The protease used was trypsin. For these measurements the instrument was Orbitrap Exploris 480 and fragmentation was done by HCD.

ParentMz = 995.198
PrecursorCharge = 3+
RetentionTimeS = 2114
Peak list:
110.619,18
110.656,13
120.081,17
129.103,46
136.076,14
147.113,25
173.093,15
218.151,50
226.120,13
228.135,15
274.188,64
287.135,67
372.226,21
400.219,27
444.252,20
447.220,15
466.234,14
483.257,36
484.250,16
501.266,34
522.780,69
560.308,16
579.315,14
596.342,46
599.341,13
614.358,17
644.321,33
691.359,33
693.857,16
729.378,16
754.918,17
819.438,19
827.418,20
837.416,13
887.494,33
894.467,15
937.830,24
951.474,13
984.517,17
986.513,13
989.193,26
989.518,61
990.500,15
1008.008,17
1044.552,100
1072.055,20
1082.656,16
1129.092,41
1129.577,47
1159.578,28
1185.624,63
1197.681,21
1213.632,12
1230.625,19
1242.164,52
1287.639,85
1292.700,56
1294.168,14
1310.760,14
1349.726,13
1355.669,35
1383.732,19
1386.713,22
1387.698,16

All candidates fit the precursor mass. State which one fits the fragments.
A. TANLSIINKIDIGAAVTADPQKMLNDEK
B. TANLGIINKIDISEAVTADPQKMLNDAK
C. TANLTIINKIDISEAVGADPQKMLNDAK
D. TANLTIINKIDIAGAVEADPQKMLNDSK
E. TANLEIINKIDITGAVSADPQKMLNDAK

TANLTIINKIDISEAVGADPQKMLNDAK, listed as C. How many b and y ions does each candidate match? 5 for A, 14 for B, 32 for C, 18 for D and 14 for E.

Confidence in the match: high
Annotated peaks: 147.113 [y1+] | 218.151 [y2+] | 447.220 [y4+] | 560.308 [y5+] | 819.438 [y7+] | 1044.552 [y9+] | 522.780 [y9++] | 1159.578 [y10+] | 1230.625 [y11+] | 1287.639 [y12+] | 644.321 [y12++] | 1386.713 [y13+] | 693.857 [y13++] | 729.378 [y14++] | 837.416 [y16++] | 951.474 [y18++] | 1008.008 [y19++] | 1072.055 [y20++] | 1129.092 [y21++] | 1185.624 [y22++] | 1242.164 [y23++] | 1292.700 [y24++] | 173.093 [b2+] | 287.135 [b3+] | 400.219 [b4+] | 501.266 [b5+] | 614.358 [b6+] | 1082.656 [b10+] | 1197.681 [b11+] | 599.341 [b11++] | 1310.760 [b12+] | 1383.732 [b26++] | 129.103 [y1-H2O+] | 483.257 [b5-H2O+] | 596.342 [b6-H2O+] | 754.918 [b14-H2O++] | 372.226 [a4+] | 989.193 [prec-H2O+++] | 989.518 [prec-NH3+++] | 226.120 [internal PQ] | 228.135 [internal NL]